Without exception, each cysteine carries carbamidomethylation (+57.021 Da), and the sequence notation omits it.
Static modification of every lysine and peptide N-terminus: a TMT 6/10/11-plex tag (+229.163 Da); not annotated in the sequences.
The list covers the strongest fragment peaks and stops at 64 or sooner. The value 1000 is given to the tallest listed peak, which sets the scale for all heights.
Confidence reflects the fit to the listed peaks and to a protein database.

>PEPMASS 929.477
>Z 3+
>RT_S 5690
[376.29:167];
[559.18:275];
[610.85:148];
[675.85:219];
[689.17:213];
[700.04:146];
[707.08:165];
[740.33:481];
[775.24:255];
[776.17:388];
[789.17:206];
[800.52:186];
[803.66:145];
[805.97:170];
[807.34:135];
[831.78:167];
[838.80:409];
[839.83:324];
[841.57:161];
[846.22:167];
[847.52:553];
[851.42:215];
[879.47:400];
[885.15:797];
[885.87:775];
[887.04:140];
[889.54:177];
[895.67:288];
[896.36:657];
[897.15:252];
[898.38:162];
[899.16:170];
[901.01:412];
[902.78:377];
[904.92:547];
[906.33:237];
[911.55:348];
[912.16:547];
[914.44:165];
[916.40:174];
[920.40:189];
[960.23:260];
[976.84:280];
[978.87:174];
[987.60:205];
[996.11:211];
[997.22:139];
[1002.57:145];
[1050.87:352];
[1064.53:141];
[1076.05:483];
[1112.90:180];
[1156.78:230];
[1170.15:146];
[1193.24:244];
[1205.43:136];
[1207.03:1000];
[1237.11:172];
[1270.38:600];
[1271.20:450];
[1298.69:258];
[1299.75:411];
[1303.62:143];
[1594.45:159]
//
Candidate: LHEEEIQELQAQIQEQHVQID [secure]
PTMs: only the fixed ones; Elemental formula: C117[13C]4H193N32[15N]O42; Calculated monoisotopic mass: 2785.4085 Da; Share of listed intensity explained: 27%; Backbone bonds with an ion: 7 of 20; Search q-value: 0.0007; Protein match: Vimentin (VIM, P08670); Observed mass: 2785.409 Da; Termini: one end was not made by the enzyme
Explained peaks:
675.85	b9++
740.33	b10++
775.24	y13++ or b11++
847.52	b19+++
851.42	y7-NH3
885.15	b20+++
896.36	b13++
960.23	b14++
1207.03	b18++
1270.38	b19++

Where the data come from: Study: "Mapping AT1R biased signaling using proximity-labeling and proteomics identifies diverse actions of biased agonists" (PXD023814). Sample species: Homo sapiens. The study maps proteins near the angiotensin II type 1 receptor (AT1R) after stimulation with six ligands of different bias (full agonist, partial agonist, G protein-biased and beta-arrestin-biased agonists) at 90 s, 10 min and 60 min, using APEX peroxidase proximity labeling in receptor-overexpressing cells. Biotinylated proteins were enriched and quantified by multiplexed TMT proteomics, with four independent experiments per time point. Doxycycline-induced AT1R-APEX cells, biotin-phenol/H2O2 labeling, TCA precipitation, streptavidin enrichment, LysC/trypsin on-bead digestion, SL-TMT labeling and pooling, Sep-Pak C18; Orbitrap Fusion / Fusion Lumos LC-MS/MS. Sample details: material: cells (streptavidin-enriched proximity-labeled proteins); genotype: doxycycline-inducible AT1R-APEX overexpression; extract: biotin-streptavidin enrichment; method: TMT multiplexed labeling, Orbitrap. The protease used was trypsin. Tandem mass spectra were obtained by CID. Fragment tolerance: 0.5 m/z.